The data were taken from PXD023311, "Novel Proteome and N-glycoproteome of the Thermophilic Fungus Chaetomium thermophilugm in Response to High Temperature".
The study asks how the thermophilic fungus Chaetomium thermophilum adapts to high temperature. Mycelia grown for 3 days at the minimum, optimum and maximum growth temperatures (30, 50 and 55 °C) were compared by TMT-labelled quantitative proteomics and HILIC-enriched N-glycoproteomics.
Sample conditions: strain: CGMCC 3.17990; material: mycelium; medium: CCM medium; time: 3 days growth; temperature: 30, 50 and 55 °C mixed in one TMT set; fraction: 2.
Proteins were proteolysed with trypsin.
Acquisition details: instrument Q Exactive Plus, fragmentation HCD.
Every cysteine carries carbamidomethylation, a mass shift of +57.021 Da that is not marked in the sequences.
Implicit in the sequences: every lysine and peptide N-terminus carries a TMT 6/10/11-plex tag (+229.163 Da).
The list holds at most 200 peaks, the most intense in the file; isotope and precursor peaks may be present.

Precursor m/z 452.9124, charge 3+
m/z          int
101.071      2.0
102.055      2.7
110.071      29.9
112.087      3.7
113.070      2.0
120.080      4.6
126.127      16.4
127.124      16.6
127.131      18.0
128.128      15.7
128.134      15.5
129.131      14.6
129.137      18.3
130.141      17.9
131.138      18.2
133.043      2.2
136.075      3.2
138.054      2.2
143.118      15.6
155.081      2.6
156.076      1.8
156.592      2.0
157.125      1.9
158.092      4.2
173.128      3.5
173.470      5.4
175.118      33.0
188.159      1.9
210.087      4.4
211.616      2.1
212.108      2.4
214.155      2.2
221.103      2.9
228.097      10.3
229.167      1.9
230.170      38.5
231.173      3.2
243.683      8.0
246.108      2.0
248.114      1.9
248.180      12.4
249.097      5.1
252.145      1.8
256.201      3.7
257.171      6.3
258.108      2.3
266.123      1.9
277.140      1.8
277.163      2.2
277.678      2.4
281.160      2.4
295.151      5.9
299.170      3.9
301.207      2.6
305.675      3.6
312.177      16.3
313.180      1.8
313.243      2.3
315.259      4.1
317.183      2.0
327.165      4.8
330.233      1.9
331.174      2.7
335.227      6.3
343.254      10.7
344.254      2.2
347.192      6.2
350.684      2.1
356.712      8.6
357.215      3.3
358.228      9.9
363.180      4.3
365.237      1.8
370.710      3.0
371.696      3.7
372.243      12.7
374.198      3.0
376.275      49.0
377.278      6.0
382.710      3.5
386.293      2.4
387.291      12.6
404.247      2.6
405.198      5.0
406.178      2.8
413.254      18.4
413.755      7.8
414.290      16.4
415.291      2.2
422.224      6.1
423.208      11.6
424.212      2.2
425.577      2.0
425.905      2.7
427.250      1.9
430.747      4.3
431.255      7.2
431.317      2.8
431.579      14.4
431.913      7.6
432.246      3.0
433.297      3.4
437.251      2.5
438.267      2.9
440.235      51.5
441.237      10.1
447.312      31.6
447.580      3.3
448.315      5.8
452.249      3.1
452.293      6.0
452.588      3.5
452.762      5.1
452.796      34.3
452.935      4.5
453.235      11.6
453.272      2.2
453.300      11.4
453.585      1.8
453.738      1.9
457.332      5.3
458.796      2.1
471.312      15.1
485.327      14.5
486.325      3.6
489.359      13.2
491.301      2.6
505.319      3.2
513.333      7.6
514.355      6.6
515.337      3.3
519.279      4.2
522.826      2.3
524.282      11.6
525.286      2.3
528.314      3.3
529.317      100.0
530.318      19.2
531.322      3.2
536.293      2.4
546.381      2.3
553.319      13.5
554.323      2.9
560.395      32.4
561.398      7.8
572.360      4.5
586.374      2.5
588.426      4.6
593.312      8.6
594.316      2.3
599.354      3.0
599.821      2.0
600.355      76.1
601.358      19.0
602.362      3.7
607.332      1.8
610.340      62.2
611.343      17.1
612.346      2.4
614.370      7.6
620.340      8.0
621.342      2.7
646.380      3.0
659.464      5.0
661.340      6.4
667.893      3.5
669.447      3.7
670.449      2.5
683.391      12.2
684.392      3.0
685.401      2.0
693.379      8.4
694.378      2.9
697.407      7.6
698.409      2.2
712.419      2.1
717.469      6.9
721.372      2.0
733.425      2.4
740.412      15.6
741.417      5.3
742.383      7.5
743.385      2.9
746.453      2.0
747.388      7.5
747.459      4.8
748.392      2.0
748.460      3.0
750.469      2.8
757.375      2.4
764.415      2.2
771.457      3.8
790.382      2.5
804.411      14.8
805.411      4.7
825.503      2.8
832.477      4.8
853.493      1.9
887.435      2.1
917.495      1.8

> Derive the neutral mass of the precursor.
Applying (m/z − 1.00728) × 3 yields 1355.715 Da.

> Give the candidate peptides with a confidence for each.
LADAM(ox)GIQHR (confidence 99%)

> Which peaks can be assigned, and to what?
175.118 → y1
312.177 → y2
156.592 → y2++
440.235 → y3
553.319 → y4
277.163 → y4++
610.340 → y5
305.675 → y5++
757.375 → y6
343.254 → b1
414.290 → b2
529.317 → b3
600.355 → b4
747.388 → b5
804.411 → b6
917.495 → b7
158.092 → y1-NH3
295.151 → y2-NH3
422.224 → y3-H2O
423.208 → y3-NH3
212.108 → y3-NH3++
536.293 → y4-NH3
593.312 → y5-NH3
693.379 → y6-CH4SO
764.415 → y7-CH4SO
683.391 → b5-CH4SO
740.412 → b6-CH4SO
853.493 → b7-CH4SO
315.259 → a1
386.293 → a2
572.360 → a4
431.579 → parent-CH4SO+++
258.108 → internal-ADA
266.123 → internal-QH
299.170 → internal-GIQ
101.071 → imm Q
110.071 → imm H
112.087 → imm R-NH3
230.170 → whole tag
126.127 → tag reporter
127.124 → tag reporter
127.131 → tag reporter
128.128 → tag reporter
128.134 → tag reporter
129.131 → tag reporter
129.137 → tag reporter
130.141 → tag reporter
131.138 → tag reporter
231.173 → whole tag isotope
313.180 → y2 isotope
344.254 → b1 isotope
415.291 → b2 isotope
424.212 → y3-NH3 isotope
431.913 → parent-CH4SO+++ isotope
432.246 → parent-CH4SO+++ 2nd isotope
441.237 → y3 isotope
530.318 → b3 isotope
531.322 → b3 2nd isotope
554.323 → y4 isotope
594.316 → y5-NH3 isotope
601.358 → b4 isotope
602.362 → b4 2nd isotope
611.343 → y5 isotope
612.346 → y5 2nd isotope
684.392 → b5-CH4SO isotope
685.401 → b5-CH4SO 2nd isotope
694.378 → y6-CH4SO isotope
741.417 → b6-CH4SO isotope
748.392 → b5 isotope
805.411 → b6 isotope

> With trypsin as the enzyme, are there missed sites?
Missed sites: 0.